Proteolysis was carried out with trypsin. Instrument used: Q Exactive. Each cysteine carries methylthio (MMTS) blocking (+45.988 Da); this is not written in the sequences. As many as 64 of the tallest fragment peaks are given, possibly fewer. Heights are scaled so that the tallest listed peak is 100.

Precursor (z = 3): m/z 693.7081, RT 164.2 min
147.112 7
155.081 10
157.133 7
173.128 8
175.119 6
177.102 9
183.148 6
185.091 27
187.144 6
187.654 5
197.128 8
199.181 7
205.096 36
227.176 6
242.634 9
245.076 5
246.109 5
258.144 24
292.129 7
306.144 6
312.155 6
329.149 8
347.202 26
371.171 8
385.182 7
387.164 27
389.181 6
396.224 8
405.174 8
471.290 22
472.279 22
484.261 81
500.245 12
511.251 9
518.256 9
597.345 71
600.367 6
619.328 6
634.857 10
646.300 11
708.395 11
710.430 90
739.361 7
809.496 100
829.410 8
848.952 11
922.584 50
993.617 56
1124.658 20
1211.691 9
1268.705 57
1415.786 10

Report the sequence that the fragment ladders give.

Precursor m/z 693.7081 at 3+ works out to 2078.102 Da neutral mass.

y ions in order from the C-terminus, measured from water plus a proton (19.018):
y1 175.119: +156.101 = R
y3 347.202: +172.083 = a mass that would fit A + T
y4 484.261: +137.059 = H
y5 597.345: +113.084 = L/I
y6 710.430: +113.085 = L/I
y7 809.496: +99.066 = V
y8 922.584: +113.088 = L/I
y9 993.617: +71.033 = A
y10 1124.658: +131.041 = M
y11 1211.691: +87.033 = S
y12 1268.705: +57.014 = G
y13 1415.786: +147.081 = F
Gap between the last y ion and the whole peptide (MH+): 663.32 = unidentified residues

From the N-terminus, the b series, with one proton (1.007) as its origin:
b2 205.096: +204.089 = a mass that would fit F + G
b3 306.144: +101.048 = T

From b 306.144, y 1415.786 and the neutral mass: 358.19 = unidentified residues

These steps get as far as <gap 204.089>T<gap 358.19>FGSMALVLLH<gap 172.083>R, leaving the gaps open. Read L as L or I.

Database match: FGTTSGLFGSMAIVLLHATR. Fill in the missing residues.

204.089 = FG (calculated 204.090)
358.19 = TSGL (calculated 358.185)
172.083 = AT (calculated 172.085)
Whole peptide: calculated 2078.098 Da, measured 2078.102.

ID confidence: 99%
Assigned peaks:
ion	m/z
y(7)	809.496
y(6)	710.430
y(4)	484.261
y(5)	597.345
y(12)	1268.705
y(9)	993.617
y(8)	922.584
b(2)	205.096
y(3)	347.202
int(SGL)	258.144
y(10)	1124.658
y(13)^2	708.395
y(13)	1415.786
y(12)^2	634.857
y(11)	1211.691
y(4)^2	242.634
a(2)	177.102
int(LL-28)	199.181
int(FGS)	292.129
b(3)	306.144
y(1)	175.119
int(LL)	227.176
b(4)-18	389.181
int(TSG)	246.109